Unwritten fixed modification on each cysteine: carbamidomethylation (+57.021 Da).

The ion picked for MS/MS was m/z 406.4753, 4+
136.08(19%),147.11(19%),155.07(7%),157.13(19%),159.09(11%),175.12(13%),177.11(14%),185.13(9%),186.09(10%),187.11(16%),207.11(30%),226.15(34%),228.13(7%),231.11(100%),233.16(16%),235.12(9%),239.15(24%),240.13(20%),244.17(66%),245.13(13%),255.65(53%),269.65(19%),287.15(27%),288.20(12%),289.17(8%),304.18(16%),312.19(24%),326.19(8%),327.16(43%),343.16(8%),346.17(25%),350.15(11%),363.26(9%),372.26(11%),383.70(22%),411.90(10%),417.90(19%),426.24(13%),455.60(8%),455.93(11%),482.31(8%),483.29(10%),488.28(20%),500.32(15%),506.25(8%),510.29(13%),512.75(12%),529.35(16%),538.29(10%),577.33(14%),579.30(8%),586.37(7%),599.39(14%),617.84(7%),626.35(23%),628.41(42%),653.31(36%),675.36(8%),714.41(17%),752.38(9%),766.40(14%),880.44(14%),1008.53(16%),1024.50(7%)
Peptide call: (pyro)-QFLFRPHDVQKPK
Estimated confidence: firm, 99%
Modifications: cyclisation to pyroglutamate on the N-terminus
Formula: C77H115N21O18
Share of listed intensity explained: 38%
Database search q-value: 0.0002
Source protein: E1 ubiquitin-activating enzyme (Uba1, Q8T0L3)
Residues: 651-663
Species: Drosophila melanogaster
Precursor neutral mass: 1621.872 Da
Stretches of unproven order: Q1-F2, F4-R5
Identified fragments: 231.11 a2, 244.17 y2, 226.15 y2-H2O, 626.35 y10^2, 417.90 y10^3, 147.11 y1, 714.41 y6, 500.32 y4, 599.39 y5, 426.24 y7^2, 512.75 b8^2, 455.93 y11^3+i, 372.26 y3, 350.15 internal PHD, 483.29 y4-NH3, 538.29 internal FRPH, 506.25 internal RPHD, 455.60 y11^3, 482.31 y4-H2O, 343.16 internal DVQ, 675.36 b5, 617.84 y10-NH3^2, 1024.50 b8

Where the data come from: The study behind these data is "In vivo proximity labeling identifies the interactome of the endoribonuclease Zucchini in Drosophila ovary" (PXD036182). Taxonomy: Drosophila melanogaster. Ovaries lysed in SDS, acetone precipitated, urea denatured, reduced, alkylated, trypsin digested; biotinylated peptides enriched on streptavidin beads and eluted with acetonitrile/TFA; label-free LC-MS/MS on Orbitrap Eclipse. Experimental condition: material: ovary; extract: streptavidin-enriched biotinylated peptides. Protein cleavage by trypsin. For these measurements the instrument was Orbitrap Eclipse and fragmentation was done by HCD.